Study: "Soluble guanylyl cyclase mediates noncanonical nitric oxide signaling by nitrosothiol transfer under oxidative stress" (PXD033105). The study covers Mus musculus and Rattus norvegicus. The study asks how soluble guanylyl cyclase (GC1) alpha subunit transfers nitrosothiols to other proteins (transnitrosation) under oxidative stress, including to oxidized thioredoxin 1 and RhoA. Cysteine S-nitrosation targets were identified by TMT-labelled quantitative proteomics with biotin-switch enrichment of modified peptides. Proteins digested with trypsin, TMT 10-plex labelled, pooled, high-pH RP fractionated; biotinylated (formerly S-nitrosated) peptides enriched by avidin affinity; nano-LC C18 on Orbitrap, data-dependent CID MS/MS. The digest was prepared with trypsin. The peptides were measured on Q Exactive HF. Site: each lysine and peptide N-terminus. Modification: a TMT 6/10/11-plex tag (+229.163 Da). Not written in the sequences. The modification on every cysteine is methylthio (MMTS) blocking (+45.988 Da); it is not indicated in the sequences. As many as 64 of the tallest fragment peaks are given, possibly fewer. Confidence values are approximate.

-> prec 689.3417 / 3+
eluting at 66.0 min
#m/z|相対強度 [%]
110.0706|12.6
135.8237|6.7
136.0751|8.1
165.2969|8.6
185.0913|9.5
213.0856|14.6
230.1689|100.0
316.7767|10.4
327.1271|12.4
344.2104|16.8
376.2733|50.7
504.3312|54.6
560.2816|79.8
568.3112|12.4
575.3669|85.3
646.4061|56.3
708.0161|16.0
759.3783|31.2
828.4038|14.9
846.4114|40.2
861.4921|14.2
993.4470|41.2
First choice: NTDQASM[+15.9949]PDNTAAQK (high, 99%)
PTMs: oxidation on M7; Theoretical neutral mass: 2065.0152 Da; Precursor mass error: -5.8 ppm; Explained intensity: 89%; Backbone bonds with an ion: 10 of 14; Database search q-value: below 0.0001; Measured neutral mass: 2065.003 Da; Residues the ladder does not order: T2-D3, Q4-A5, P8-D9, N10-T11
Interpreted peaks: 376.2733 -> y1, 504.3312 -> y2, 575.3669 -> y3, 646.4061 -> y4, 861.4921 -> y6, 344.2104 -> b1, 560.2816 -> b3, 759.3783 -> b5, 846.4114 -> b6, 993.4470 -> b7, 828.4038 -> b6-H2O, 185.0913 -> int(PD-CO), 213.0856 -> int(PD), 327.1271 -> int(PDN), 230.1689 -> cleaved tag